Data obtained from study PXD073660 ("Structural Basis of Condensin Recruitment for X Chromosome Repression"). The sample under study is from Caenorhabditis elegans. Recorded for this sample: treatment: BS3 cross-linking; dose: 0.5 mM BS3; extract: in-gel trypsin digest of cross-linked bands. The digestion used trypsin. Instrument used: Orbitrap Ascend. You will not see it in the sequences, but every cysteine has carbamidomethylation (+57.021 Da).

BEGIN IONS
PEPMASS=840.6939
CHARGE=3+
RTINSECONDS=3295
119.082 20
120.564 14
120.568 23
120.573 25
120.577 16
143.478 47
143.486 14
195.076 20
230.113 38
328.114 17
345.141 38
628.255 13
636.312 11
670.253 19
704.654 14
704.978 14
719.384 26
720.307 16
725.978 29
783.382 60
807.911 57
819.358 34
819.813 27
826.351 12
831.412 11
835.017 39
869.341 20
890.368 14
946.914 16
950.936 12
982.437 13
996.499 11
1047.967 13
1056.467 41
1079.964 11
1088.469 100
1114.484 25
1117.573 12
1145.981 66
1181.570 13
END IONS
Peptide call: TQDPDAIEGTASDANNVFSNLM(+15.99)R with a potassium ion in place of a proton (+37.956 Da) (unlocalised), probability 40%
Peaks accounted for: [(1088.469, "y20 2+"), (1145.981, "y21 2+"), (783.382, "y6"), (1056.467, "y20-CH4SO 2+"), (835.017, "parent-NH3 3+"), (230.113, "b2"), (345.141, "b3"), (819.358, "parent-CH4SO 3+"), (725.978, "y20 3+"), (719.384, "y6-CH4SO"), (328.114, "b3-NH3"), (946.914, "y17 2+"), (890.368, "y16 2+"), (1181.570, "y10"), (982.437, "y18 2+"), (628.255, "b6"), (1117.573, "y10-CH4SO"), (636.312, "y5"), (1079.964, "y20-NH3 2+"), (996.499, "y8")]